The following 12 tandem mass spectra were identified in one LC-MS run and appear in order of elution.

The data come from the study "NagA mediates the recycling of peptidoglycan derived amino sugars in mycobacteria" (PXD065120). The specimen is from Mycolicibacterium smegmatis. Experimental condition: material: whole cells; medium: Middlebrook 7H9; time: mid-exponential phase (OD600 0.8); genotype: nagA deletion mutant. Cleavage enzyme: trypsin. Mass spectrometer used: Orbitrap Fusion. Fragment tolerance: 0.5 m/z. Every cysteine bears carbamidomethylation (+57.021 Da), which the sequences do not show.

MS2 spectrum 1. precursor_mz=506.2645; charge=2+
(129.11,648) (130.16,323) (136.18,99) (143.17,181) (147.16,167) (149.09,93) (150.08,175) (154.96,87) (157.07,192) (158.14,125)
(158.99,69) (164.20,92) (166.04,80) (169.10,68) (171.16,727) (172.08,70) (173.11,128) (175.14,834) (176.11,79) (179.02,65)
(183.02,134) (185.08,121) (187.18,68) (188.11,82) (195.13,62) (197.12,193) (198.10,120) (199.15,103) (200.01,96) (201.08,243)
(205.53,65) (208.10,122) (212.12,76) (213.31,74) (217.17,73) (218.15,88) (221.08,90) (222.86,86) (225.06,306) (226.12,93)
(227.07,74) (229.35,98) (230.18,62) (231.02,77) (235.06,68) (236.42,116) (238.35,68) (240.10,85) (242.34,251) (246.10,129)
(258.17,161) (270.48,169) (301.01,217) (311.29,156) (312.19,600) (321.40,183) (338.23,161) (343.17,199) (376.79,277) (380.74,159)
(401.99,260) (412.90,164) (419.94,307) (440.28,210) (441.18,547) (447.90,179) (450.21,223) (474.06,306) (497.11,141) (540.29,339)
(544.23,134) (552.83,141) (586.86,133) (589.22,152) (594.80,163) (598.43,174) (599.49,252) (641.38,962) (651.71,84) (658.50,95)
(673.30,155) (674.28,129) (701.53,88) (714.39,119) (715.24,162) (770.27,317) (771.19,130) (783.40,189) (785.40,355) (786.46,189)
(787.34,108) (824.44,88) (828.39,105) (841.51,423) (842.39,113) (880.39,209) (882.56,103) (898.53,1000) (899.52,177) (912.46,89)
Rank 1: LGAETVEHR
Posterior probability: 0.99
Alternatives: none
Modified residues: none | Residues the ladder does not order: none
Interpreted peaks: a2 at 143.17, b2 at 171.16, y1 at 175.14, y2 at 312.19, y3 at 441.18, y4 at 540.29, y5 at 641.38, y6 at 770.27, y6 M+1 at 771.19, y7-NH3 at 824.44, y7 at 841.51, y7 M+1 at 842.39, y8 at 898.53, y8 M+1 at 899.52

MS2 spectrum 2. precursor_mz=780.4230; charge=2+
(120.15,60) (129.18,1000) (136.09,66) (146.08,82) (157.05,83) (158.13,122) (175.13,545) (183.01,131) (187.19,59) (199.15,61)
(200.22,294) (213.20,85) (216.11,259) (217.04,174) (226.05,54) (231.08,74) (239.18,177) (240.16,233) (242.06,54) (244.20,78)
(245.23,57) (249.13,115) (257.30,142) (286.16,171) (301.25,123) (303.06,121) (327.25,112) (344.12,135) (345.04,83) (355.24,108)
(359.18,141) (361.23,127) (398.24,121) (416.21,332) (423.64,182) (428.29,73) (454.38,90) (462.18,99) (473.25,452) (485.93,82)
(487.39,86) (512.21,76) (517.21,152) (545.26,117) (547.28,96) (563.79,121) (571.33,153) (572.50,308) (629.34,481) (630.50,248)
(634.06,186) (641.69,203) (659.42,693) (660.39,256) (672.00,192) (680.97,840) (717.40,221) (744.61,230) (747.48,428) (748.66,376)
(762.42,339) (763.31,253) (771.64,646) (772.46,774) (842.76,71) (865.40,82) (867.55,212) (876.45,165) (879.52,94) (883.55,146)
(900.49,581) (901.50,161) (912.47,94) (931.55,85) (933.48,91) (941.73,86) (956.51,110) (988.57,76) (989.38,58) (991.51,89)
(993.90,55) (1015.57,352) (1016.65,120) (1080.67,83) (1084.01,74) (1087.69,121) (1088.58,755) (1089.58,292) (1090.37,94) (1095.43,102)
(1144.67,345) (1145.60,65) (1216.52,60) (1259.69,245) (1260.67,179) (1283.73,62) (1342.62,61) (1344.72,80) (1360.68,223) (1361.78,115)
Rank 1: AKTDEDKLSVGLQR
Posterior probability: 0.99
Alternatives: none
Modified residues: none | Residues the ladder does not order: A1-K2, G11-L12
Interpreted peaks: y1-H2O at 157.05, y1-NH3 at 158.13, y1 at 175.13, b2 at 200.22, y2-NH3 at 286.16, b3 at 301.25, y2 at 303.06, b4-H2O or y3-H2O at 398.24, b4 or y3 at 416.21, y4 at 473.25, a5 at 517.21, b5 at 545.26, y5 at 572.50, b12++ at 629.34, y6 at 659.42, y12++ at 680.97, precursor-H2O++ at 771.64, y7 at 772.46, y8-NH3 or b8-H2O at 883.55, y8 at 900.49, b9 at 988.57, b9 M+1 at 989.38, y9 at 1015.57, y9 M+1 at 1016.65, b10 at 1087.69, y10 at 1144.67, y10 M+1 at 1145.60, y11 at 1259.69, y11 M+1 at 1260.67, y12-H2O at 1342.62, y12 at 1360.68, y12 M+1 at 1361.78

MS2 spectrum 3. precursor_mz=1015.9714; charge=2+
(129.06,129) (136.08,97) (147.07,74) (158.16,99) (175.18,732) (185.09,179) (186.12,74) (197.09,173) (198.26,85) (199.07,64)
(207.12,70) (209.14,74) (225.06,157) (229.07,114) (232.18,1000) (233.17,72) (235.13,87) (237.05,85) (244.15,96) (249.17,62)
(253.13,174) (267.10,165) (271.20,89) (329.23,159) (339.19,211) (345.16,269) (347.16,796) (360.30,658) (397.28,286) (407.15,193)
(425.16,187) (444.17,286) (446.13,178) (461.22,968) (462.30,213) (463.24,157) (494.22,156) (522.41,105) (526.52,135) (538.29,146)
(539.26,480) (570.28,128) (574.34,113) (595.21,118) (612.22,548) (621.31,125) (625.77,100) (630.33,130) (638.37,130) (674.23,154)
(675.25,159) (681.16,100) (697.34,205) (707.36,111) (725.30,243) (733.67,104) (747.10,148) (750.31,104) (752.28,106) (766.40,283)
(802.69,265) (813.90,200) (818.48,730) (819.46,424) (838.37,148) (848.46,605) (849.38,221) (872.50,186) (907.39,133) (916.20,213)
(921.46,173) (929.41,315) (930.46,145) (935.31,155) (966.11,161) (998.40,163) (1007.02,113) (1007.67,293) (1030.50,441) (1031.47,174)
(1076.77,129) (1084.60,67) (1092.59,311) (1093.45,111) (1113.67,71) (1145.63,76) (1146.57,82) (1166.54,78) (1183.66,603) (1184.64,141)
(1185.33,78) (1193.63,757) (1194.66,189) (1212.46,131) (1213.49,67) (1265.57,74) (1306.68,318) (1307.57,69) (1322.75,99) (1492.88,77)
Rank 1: AESHNWLTYYGAYDGKR
Posterior probability: 0.99
Alternatives: none
Modified residues: none | Residues the ladder does not order: A1-E2, Y13-D14, G15-K16
Interpreted peaks: imm. Y at 136.08, y1-NH3 at 158.16, y1 at 175.18, y3 at 360.30, a4 at 397.28, b4-H2O at 407.15, b4 at 425.16, b5 at 539.26, y5-NH3 at 621.31, y5 at 638.37, a6 at 697.34, b6-H2O at 707.36, b6 at 725.30, y12++ at 747.10, y7 at 766.40, b7 at 838.37, y14++ at 872.50, y15++ at 916.20, b8-H2O at 921.46, y8 at 929.41, y8 M+1 at 930.46, precursor-H2O++ at 1007.02, b9-H2O at 1084.60, y9 at 1092.59, y9 M+1 at 1093.45, y10 at 1193.63, y10 M+1 at 1194.66, b10 at 1265.57, y11 at 1306.68, y11 M+1 at 1307.57, b11 at 1322.75, y12 at 1492.88

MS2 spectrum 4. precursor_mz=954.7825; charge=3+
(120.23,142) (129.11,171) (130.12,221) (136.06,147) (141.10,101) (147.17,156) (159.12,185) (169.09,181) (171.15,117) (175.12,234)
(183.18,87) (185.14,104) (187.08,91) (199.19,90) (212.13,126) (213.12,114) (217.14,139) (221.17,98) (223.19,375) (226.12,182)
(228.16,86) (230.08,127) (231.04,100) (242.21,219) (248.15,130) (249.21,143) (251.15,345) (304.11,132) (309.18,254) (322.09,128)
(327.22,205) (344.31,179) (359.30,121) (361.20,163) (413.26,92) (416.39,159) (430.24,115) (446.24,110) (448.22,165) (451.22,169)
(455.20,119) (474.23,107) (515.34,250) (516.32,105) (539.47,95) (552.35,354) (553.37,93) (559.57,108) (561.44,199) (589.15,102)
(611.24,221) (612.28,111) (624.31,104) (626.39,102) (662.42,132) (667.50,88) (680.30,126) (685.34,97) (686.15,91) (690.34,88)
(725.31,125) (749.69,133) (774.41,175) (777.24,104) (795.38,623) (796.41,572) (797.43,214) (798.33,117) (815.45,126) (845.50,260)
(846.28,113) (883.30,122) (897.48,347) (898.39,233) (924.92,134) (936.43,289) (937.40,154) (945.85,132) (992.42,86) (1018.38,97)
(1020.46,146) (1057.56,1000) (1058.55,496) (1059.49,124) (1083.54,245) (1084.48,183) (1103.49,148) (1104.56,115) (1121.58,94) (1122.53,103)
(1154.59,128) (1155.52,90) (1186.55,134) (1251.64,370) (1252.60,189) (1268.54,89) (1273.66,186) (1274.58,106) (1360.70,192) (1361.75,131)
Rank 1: HIAETQDPQTFTQNPAWTANYEATK
Posterior probability: 0.99
Alternatives: none
Modified residues: none | Residues the ladder does not order: H1-I2, A3-E4, P8-Q9, Q13-N14, E22-A23
Interpreted peaks: imm. F at 120.23, y1-H2O at 129.11, y1-NH3 at 130.12, imm. Y at 136.06, y1 at 147.17, imm. W at 159.12, a2 at 223.19, b4++ at 226.12, y2 at 248.15, b2 at 251.15, y4-H2O at 430.24, y4 at 448.22, b4 at 451.22, b5 at 552.35, b5 M+1 at 553.37, b10++ at 561.44, y5 at 611.24, y5 M+1 at 612.28, b6 at 680.30, b12++ at 685.34, y6 at 725.31, b7 at 795.38, y7 at 796.41, y7 M+1 at 797.43, y8 at 897.48, y8 M+1 at 898.39, b9 at 1020.46, y9 at 1083.54, y9 M+1 at 1084.48, b10-H2O at 1103.49, b10 at 1121.58, y10 at 1154.59, y10 M+1 at 1155.52, y11 at 1251.64, y11 M+1 at 1252.60, b11 at 1268.54

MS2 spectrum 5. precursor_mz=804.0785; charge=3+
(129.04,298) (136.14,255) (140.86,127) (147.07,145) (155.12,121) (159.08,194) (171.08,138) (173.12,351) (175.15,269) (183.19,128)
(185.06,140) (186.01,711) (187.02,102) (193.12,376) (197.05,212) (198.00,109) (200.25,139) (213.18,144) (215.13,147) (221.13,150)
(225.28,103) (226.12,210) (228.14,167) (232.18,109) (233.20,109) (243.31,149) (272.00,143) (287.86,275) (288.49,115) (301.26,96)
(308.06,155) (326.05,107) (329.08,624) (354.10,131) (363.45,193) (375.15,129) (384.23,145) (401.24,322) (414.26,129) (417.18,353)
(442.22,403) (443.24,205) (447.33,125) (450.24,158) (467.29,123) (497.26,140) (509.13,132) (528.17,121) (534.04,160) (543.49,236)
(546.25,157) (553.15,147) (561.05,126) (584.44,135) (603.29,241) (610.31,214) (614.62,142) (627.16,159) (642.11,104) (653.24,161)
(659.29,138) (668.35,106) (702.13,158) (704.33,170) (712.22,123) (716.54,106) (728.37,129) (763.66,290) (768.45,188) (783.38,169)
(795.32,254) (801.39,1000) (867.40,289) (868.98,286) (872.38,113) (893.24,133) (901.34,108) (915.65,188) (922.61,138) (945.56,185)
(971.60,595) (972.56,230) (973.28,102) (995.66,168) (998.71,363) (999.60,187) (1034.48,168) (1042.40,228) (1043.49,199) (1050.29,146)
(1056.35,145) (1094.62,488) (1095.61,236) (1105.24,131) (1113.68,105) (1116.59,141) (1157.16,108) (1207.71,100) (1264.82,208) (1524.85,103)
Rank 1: [+42.0106]-TANITTDKPQGAGAAGLPTADELR
Posterior probability: 0.99
Alternatives: none
Modified residues: acetylation on the N-terminus | Residues the ladder does not order: T1-A2, T5-G13, G16-L17, A20-D21, E22-L23
Interpreted peaks: y1 at 175.15, b2-H2O at 197.05, b2 at 215.13, b3 at 329.08, y7++ at 401.24, y3 at 417.18, b4 at 442.22, y5 at 603.29, y6 at 704.33, y7-H2O at 783.38, y7 at 801.39, y9 at 971.60, y9 M+1 at 972.56, y10 at 1042.40, b10-H2O at 1094.62, b10-H2O M+1 at 1095.61, y11 at 1113.68

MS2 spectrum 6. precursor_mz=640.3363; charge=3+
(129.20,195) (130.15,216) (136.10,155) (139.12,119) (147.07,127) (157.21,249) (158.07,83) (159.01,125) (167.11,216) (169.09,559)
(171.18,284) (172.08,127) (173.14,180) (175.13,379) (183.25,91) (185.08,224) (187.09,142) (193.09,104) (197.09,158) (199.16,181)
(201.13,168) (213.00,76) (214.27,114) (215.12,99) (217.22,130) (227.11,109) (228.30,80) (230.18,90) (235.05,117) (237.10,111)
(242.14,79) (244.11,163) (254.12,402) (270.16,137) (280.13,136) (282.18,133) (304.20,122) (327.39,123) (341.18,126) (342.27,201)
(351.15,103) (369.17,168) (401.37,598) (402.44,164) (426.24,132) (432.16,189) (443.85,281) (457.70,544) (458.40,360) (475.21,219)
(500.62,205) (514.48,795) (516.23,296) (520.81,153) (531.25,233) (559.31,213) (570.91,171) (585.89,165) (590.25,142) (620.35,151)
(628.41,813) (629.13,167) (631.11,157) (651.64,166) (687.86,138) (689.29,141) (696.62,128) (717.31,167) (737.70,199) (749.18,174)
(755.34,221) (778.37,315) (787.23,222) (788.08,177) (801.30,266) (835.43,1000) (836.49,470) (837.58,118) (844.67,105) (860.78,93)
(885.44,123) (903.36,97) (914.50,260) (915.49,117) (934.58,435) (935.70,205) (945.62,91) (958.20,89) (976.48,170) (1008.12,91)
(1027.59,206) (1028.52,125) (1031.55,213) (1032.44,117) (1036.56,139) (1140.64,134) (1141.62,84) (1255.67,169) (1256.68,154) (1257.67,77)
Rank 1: FLGLDVGVILSGMTPDER
Posterior probability: 0.90
Alternatives: none
Modified residues: none | Residues the ladder does not order: F1-V8, S11-T14, P15-D16
Interpreted peaks: y1 at 175.13, y2 at 304.20, b8++ at 401.37, b9++ at 457.70, b10++ at 514.48, y4 at 516.23, b8 or y15++ at 801.30, b9 at 914.50, b9 M+1 at 915.49, b10 at 1027.59, b10 M+1 at 1028.52

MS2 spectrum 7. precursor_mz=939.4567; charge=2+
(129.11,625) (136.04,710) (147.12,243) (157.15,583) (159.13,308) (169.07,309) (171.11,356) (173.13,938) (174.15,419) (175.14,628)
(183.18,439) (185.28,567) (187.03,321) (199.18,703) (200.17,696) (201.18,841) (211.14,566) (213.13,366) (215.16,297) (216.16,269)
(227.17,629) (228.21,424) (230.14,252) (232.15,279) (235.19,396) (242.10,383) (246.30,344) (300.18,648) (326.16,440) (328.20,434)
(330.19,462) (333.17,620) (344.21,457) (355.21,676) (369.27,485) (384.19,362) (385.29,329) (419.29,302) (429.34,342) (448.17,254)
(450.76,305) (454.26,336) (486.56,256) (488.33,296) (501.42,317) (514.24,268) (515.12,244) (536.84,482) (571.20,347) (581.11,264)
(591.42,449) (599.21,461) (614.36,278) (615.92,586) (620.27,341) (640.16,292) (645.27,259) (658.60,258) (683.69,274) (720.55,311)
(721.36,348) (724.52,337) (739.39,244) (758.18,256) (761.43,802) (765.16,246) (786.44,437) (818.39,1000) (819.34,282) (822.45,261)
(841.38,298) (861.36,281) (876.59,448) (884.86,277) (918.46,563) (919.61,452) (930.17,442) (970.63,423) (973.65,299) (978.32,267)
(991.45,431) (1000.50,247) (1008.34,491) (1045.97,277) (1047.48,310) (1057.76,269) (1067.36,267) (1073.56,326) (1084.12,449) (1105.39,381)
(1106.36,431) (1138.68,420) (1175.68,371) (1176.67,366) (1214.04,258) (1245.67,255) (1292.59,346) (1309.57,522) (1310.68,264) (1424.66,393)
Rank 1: IIQVDGNFDDCLELAR
Posterior probability: 0.90
Alternatives: none
Modified residues: only the fixed ones | Residues the ladder does not order: G6-N7, C11-L12, E13-L14
Interpreted peaks: y1-H2O at 157.15, y1 at 175.14, a2 at 199.18, b2 at 227.17, y2 at 246.30, b3 at 355.21, b4 at 454.26, y4 at 488.33, y6 at 761.43, y8 at 991.45, y9 at 1138.68, y11 at 1309.57, y11 M+1 at 1310.68, y12 at 1424.66

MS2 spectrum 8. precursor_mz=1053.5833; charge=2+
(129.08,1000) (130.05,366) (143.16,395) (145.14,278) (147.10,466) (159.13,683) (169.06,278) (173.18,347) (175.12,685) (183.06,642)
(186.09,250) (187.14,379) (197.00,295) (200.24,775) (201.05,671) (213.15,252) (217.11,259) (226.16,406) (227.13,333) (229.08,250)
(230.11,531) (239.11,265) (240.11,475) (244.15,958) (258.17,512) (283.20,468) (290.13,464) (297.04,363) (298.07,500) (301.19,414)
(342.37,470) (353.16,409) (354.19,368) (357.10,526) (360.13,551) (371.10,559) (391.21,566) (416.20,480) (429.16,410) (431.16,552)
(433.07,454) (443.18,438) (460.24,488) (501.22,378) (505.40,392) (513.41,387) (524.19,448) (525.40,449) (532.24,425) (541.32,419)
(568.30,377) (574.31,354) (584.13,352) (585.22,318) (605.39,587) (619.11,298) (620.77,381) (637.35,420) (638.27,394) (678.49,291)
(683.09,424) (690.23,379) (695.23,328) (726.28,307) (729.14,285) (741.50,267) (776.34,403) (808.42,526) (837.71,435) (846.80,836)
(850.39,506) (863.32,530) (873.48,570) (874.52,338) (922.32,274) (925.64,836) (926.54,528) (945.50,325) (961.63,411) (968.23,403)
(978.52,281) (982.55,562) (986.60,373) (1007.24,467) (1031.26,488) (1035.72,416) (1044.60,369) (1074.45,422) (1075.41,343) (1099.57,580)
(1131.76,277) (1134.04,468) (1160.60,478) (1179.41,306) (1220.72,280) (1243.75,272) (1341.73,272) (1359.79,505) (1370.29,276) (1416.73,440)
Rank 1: EKVDFAGPYLITGQSLLVR
Posterior probability: 0.90
Alternatives: none
Modified residues: none | Residues the ladder does not order: E1-K2, D4-F5, P8-Y9, T12-V18
Interpreted peaks: y1 at 175.12, a2 at 230.11, b2-H2O at 240.11, b2 at 258.17, b3 at 357.10, b5 at 619.11, b6 at 690.23, y8 at 873.48, y8 M+1 at 874.52, y9 at 986.60, precursor-H2O++ at 1044.60, y10 at 1099.57, y12-H2O at 1341.73, y12 at 1359.79, y13 at 1416.73

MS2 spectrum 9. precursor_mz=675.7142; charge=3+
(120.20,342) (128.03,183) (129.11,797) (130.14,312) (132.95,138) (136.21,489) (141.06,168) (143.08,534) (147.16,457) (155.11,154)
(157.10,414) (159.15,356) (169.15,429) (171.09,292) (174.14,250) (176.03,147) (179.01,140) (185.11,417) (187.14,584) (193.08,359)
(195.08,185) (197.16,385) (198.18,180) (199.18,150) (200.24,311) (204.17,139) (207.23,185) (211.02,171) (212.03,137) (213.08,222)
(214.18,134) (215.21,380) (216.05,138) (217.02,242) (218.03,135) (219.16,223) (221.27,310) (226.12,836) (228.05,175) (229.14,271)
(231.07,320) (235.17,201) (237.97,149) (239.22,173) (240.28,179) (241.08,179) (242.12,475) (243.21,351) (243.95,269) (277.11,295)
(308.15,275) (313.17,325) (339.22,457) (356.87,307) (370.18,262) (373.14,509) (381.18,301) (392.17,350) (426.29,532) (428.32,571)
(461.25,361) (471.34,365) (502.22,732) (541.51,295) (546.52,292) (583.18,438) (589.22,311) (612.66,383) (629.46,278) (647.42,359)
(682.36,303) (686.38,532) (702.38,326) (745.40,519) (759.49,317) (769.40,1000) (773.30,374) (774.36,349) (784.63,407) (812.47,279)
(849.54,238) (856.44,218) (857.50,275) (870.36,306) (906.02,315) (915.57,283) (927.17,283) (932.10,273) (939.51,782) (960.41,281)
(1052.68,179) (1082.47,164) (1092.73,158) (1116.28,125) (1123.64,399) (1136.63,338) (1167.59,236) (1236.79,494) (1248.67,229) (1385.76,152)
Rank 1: LTALIQHGFEGIAFVGVPR
Posterior probability: 0.99
Alternatives: none
Modified residues: none | Residues the ladder does not order: L1-T2, L4-Q6, G8-E10, A13-V15, G16-R19
Interpreted peaks: imm. F at 120.20, y1-H2O at 157.10, a2 at 187.14, b2 at 215.21, y4 at 428.32, y7 at 745.40, y16++ at 870.36, y17++ at 906.02, y9 at 915.57, b11 at 1167.59, y12 at 1248.67, y13 at 1385.76

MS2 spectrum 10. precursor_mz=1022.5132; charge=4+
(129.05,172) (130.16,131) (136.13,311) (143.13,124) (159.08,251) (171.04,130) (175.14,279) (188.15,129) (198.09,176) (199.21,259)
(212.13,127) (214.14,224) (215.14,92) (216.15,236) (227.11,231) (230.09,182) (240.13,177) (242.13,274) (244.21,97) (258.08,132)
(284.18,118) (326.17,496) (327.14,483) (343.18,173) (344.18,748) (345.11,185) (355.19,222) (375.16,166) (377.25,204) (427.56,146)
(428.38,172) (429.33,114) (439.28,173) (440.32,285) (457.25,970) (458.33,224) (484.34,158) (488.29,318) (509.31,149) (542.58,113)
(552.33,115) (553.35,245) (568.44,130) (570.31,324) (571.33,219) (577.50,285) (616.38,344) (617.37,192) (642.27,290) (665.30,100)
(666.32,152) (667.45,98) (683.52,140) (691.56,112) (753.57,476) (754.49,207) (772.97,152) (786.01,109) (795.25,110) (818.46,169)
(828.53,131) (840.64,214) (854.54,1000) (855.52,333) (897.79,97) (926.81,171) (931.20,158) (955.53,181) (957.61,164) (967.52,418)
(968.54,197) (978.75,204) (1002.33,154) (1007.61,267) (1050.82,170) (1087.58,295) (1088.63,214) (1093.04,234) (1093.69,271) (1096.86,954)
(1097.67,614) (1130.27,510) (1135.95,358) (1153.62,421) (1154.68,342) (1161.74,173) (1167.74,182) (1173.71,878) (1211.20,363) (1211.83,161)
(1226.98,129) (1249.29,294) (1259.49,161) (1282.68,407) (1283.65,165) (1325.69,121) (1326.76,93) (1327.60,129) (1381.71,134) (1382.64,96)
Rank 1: NTQLLLQQESGTTRPIDPWGGSYYVEWLTHQLAER
Posterior probability: 0.99
Alternatives: none
Modified residues: none | Residues the ladder does not order: N1-T2, Q7-R14, P15-D17, P18-Y23, A33-E34
Interpreted peaks: imm. Y at 136.13, imm. W at 159.08, y1 at 175.14, a2 or y3++ at 188.15, b2-H2O at 198.09, b2 at 216.15, b3-H2O at 326.17, b3 at 344.18, y3 at 375.16, y6++ at 377.25, b4-H2O at 439.28, b4 at 457.25, b4 M+1 at 458.33, y8++ at 484.34, y4 at 488.29, b5-H2O at 552.33, b5-NH3 at 553.35, b5 at 570.31, y9++ at 577.50, y5 at 616.38, b6 at 683.52, y11++ at 691.56, y6 at 753.57, y6 M+1 at 754.49, y12++ at 772.97, b14++ at 786.01, y7 at 854.54, y7 M+1 at 855.52, y8 at 967.52, y8 M+1 at 968.54, y18++ at 1096.86, y29+++ at 1135.95, y9 at 1153.62, y9 M+1 at 1154.68, y30+++ at 1173.71, y10 at 1282.68, y10 M+1 at 1283.65, y11 at 1381.71, y11 M+1 at 1382.64

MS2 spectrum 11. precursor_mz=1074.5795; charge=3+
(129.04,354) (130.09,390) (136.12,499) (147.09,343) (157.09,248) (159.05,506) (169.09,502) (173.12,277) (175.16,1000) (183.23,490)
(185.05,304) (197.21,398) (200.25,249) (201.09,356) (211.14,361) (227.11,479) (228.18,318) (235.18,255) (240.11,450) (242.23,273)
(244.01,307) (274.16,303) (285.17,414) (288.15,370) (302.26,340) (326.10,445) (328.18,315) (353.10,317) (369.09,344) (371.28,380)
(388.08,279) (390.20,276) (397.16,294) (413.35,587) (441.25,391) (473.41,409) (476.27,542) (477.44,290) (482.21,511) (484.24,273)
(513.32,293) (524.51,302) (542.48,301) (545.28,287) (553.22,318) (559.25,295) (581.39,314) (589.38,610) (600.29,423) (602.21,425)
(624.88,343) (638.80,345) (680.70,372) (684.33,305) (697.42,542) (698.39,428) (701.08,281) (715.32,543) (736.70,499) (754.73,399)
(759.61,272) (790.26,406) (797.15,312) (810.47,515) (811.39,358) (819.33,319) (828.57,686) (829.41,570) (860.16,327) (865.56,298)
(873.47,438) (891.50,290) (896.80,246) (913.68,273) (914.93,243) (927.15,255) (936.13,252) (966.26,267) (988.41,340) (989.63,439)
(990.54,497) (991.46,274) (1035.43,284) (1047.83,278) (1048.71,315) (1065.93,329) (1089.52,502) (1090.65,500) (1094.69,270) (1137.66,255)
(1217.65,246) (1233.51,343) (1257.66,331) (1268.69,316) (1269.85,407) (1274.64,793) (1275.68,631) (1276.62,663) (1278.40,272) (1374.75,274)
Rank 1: YHSLTILPETLPAALEVVGQTDNGIIMAVR
Posterior probability: 0.99
Alternatives: none
Modified residues: none | Residues the ladder does not order: Y1-S3, L4-T5, L7-L11, P12-V18, G24-I25
Interpreted peaks: imm. Y at 136.12, y1-H2O at 157.09, y3++ at 173.12, y1 at 175.16, y2 at 274.16, b3 at 388.08, y4 at 476.27, b4-NH3 at 484.24, y10++ at 545.28, y5 at 589.38, b5 at 602.21, b6-H2O at 697.42, b6 at 715.32, y7 at 759.61, y8 at 873.47, y9 at 988.41, y10 at 1089.52, b10-H2O at 1137.66, y11 at 1217.65, b11 at 1268.69, y12 at 1274.64, y12 M+1 at 1275.68

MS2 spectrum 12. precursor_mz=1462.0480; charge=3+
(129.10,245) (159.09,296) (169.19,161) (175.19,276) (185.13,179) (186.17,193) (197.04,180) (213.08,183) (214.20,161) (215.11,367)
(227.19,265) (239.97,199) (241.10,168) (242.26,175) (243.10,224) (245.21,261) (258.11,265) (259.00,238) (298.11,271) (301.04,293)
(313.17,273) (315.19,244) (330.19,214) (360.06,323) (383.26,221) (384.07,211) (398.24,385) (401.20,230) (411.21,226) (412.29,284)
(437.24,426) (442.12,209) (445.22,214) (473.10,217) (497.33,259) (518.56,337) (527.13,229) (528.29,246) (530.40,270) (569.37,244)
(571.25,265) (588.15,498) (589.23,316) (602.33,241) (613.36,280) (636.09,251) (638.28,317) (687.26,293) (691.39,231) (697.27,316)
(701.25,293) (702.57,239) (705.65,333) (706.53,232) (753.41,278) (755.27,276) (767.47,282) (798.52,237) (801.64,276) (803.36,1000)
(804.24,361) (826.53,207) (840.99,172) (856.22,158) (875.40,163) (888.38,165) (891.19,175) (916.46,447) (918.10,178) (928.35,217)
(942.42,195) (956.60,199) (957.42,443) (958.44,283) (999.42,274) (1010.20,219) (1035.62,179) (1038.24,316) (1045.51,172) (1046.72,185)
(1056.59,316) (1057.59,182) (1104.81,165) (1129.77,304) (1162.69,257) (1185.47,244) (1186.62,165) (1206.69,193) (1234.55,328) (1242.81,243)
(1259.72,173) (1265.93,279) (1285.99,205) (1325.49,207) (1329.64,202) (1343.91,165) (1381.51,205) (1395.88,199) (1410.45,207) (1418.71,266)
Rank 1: IVDDEEVKAELAAAEPYQEWLEQGLFHLDELPPGDYVR
Posterior probability: 0.90
Alternatives: none
Modified residues: none | Residues the ladder does not order: I1-V2, D3-E6, V7-K8, E10-P16, Y17-H27, L28-D29, P32-D35, Y36-V37
Interpreted peaks: imm. W at 159.09, y1 at 175.19, a2 at 185.13, b2 at 213.08, y3 at 437.24, b6 at 701.25, y7 at 803.36, y7 M+1 at 804.24, b16++ at 840.99, y8 at 916.46, b8 at 928.35, b9 at 999.42, b27+++ at 1038.24, y9 at 1045.51